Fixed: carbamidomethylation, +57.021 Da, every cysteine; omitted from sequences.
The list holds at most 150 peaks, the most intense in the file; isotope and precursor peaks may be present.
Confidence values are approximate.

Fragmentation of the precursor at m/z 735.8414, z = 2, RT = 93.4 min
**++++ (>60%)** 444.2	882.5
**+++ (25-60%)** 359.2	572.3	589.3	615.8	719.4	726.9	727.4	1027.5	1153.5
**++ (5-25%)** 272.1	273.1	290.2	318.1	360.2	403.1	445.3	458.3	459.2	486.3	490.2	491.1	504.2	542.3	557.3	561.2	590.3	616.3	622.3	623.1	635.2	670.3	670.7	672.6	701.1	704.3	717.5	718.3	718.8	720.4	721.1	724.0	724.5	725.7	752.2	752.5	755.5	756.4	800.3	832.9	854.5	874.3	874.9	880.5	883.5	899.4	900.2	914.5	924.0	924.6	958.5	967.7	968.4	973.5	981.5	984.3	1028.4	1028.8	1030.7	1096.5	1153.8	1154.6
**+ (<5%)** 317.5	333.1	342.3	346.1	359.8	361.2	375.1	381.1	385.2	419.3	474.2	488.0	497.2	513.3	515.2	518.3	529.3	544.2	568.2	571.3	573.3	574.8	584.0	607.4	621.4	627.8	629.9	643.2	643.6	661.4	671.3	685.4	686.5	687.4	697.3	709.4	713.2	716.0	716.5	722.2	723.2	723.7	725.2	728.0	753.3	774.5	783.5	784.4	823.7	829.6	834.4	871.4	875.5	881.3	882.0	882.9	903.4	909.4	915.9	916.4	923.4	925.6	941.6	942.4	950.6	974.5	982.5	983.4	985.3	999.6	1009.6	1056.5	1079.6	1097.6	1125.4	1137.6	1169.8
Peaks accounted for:
444.2	y4
572.3	y5
719.4	y6
882.5	y7
981.5	y8
1153.5	y10
670.3	y11 2+
318.1	b2
375.1	b3
490.2	b4
589.3	b5
899.4	b7
1027.5	b8
571.3	b5-H2O
290.2	a2
561.2	a5
726.9	precursor-H2O 2+
445.3	y4 iso1
491.1	b4 iso1
573.3	y5 iso1
590.3	b5 iso1
720.4	y6 iso1
900.2	b7 iso1
982.5	y8 iso1
1028.4	b8 iso1
Peptide: MWGDVYFQPATR
How sure: confident, 99%
Explained intensity: 39%
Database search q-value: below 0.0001
Protein match: Tr-type G domain-containing protein (AB1Y20_002218, A0AB34JAH3)
Organism: Prymnesium parvum
Measured neutral mass: 1469.668 Da

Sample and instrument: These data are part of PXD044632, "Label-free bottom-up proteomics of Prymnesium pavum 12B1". Biological source: Prymnesium parvum. Recorded for this sample: strain: 12B1; material: lyophilized cell pellet; extract: tryptic peptides (urea/SDS lysate). Protease: trypsin. These are CID spectra acquired on Orbitrap Fusion. The fragment scans are low resolution (about ±0.5 m/z).